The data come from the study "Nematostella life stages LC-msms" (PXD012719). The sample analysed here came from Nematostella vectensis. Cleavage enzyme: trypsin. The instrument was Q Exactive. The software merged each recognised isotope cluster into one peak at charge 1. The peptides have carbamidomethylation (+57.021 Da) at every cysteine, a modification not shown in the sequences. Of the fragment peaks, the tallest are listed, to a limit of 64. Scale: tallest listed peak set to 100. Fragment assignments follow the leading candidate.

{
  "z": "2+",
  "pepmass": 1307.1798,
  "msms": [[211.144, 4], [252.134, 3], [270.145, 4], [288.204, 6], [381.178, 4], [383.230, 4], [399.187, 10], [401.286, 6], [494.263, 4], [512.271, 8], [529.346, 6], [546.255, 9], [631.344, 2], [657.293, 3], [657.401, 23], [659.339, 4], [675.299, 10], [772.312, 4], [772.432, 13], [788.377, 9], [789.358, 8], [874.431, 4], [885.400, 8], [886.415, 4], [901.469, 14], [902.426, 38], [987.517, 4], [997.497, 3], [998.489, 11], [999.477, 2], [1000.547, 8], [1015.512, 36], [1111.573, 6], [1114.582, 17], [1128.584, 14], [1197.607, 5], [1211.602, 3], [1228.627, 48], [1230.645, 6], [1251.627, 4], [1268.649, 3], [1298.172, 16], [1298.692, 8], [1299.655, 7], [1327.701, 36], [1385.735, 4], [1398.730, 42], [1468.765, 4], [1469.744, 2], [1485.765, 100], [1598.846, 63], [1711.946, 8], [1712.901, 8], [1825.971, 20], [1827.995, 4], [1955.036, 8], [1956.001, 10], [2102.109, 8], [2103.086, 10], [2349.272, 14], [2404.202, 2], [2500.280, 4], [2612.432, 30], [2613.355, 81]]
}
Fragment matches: 1485.765 -> y(13), 2613.355 -> precursor, 1598.846 -> y(14), 1228.627 -> y(10), 1398.730 -> y(12), 902.426 -> b(8), 1015.512 -> b(9), 1327.701 -> y(11), 657.401 -> y(5), 1825.971 -> y(16), 1114.582 -> y(9), 1298.172 -> precursor-H2O^2+, 901.469 -> y(7), 1128.584 -> b(10), 772.432 -> y(6), 998.489 -> b(9)-NH3, 399.187 -> internal-PATE, 675.299 -> internal-PATEFE, 546.255 -> internal-PATEF, 788.377 -> b(7), 1711.946 -> y(15), 1000.547 -> y(8), 885.400 -> b(8)-NH3, 512.271 -> b(5), 1712.901 -> b(16), 2102.109 -> y(18), 1955.036 -> y(17), 1111.573 -> b(10)-NH3, 288.204 -> y(2), 401.286 -> y(3), 529.346 -> y(4), 1197.607 -> b(11)-H2O, 987.517 -> a(9), 659.339 -> b(6), 1385.735 -> b(13), 874.431 -> a(8), 1468.765 -> y(13)-NH3, 2500.280 -> y(22), 270.145 -> internal-PAT, 211.144 -> b(2), 383.230 -> b(4), 494.263 -> b(5)-H2O, 997.497 -> b(9)-H2O, 252.134 -> internal-PAT-H2O, 1211.602 -> y(10)-NH3, 1268.649 -> b(12)-H2O, 631.344 -> a(6)
Proposed sequence: IPATEFENLLSAVNNVEDQQLLR
Assignment confidence: firm, 99%
Formula: C114H185N31O39
Explained intensity: 86%
Bonds covered: 20 of 22
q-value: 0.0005
Residues the ladder does not order: A3-T4, L22-R23